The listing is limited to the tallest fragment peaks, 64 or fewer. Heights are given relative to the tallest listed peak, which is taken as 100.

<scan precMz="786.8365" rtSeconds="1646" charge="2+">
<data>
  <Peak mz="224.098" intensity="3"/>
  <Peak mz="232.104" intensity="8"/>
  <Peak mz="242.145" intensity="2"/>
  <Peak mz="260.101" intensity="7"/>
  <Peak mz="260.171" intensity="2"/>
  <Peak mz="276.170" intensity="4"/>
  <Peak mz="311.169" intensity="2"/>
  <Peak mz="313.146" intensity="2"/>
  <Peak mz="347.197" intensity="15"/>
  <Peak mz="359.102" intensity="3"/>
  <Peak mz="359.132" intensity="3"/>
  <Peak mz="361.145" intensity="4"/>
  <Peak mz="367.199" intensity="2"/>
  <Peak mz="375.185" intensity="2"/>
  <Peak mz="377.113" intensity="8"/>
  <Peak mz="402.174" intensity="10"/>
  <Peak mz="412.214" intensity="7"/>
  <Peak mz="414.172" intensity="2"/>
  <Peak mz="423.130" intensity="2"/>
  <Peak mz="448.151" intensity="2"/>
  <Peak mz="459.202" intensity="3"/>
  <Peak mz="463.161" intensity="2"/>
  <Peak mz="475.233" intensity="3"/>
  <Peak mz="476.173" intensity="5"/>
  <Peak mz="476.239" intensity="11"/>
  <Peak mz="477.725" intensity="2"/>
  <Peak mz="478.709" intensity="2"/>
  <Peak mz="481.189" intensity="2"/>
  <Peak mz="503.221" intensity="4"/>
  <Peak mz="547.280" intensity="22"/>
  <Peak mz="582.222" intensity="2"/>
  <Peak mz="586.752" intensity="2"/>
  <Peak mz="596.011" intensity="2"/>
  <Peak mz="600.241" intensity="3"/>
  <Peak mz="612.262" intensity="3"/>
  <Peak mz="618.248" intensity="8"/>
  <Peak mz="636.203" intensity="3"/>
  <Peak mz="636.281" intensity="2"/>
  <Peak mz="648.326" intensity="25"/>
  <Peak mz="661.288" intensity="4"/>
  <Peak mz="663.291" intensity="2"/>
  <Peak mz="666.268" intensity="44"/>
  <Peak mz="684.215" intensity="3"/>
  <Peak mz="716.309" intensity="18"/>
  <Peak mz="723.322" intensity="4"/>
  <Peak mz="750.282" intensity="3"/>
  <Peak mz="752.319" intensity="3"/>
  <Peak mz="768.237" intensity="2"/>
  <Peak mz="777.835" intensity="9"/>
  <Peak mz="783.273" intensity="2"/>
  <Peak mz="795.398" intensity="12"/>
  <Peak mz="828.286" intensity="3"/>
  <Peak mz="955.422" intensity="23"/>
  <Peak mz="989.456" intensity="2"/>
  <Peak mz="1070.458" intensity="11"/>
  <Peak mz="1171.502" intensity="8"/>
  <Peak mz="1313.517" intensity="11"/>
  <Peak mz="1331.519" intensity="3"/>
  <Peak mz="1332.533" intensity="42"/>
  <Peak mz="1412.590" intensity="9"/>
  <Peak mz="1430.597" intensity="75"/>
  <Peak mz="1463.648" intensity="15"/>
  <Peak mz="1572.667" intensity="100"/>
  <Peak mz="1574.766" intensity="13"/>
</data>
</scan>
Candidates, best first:
- AAVC[+57.0215]TDC[+57.0215]FTAEATR: high
Formula: C63H101N19O24S2; Theoretical neutral mass: 1571.6708 Da; Mass error: -7.9 ppm; Bond coverage: 11 of 13; Observed mass: 1571.658 Da
Assigned peaks: 276.170 -> y2 | 347.197 -> y3 | 476.239 -> y4 | 547.280 -> y5 | 648.326 -> y6 | 795.398 -> y7 | 955.422 -> y8 | 1070.458 -> y9 | 1171.502 -> y10 | 1331.519 -> y11 | 666.268 -> y11++ | 1430.597 -> y12 | 242.145 -> b3 | 402.174 -> b4 | 503.221 -> b5 | 618.248 -> b6 | 1313.517 -> y11-H2O | 1412.590 -> y12-H2O | 600.241 -> b6-H2O | 475.233 -> a5 | 777.835 -> precursor-H2O++ | 1572.667 -> precursor | 423.130 -> int. DC[+57.0215]F | 476.173 -> int. VC[+57.0215]TD

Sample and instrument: The peptides result from digestion with trypsin.